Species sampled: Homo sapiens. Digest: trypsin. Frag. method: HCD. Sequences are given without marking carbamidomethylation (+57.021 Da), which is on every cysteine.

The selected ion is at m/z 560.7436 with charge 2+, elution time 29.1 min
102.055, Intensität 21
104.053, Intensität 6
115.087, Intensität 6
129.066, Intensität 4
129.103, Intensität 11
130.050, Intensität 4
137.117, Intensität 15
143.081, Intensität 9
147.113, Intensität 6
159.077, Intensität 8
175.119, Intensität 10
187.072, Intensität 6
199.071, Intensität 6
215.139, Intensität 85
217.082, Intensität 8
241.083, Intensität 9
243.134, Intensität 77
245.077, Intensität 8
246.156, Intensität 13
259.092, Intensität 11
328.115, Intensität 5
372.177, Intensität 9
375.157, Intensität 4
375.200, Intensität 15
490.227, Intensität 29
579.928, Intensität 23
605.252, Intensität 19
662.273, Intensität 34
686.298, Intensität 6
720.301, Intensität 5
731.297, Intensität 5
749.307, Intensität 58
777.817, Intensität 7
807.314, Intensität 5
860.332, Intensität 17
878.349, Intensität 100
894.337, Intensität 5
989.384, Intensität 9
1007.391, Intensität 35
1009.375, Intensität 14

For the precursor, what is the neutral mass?
The m/z less the proton mass (1.00728), all multiplied by 2, is 1119.473 Da.

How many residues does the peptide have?
Residues: 10.

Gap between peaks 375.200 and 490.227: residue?
Spacing 115.027 -> aspartate (D), residue mass 115.027.

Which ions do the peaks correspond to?
y1 = 175.119 | y2 = 246.156 | y3 = 375.200 | y4 = 490.227 | y5 = 605.252 | y6 = 662.273 | y7 = 749.307 | y7++ = 375.157 | y8 = 878.349 | y9 = 1007.391 | b2 = 243.134 | b3 = 372.177 | y7-H2O = 731.297 | y8-H2O = 860.332 | y9-H2O = 989.384 | a2 = 215.139 | internal ES-H2O = 199.071 | internal ES = 217.082 | internal EE-H2O = 241.083 | internal DE = 245.077 | internal EE = 259.092 | Imm-E = 102.055

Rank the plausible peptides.
IEESGN[Deamidated]DEAR - 0.99

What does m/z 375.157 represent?
That's y7++ at m/z 375.157, in other words the last 7 residues (SGNDEAR), charge 2+.

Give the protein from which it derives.
SWI/SNF complex subunit SMARCC2 (SMARCC2, Q8TAQ2), residues 751 to 760.

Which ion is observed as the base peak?
For m/z 878.349, the assignment is y8: the last 8 residues (ESGNDEAR), charge 1+.

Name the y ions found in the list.
y1, y2, y3, y4, y5, y6, y7, y8 and y9.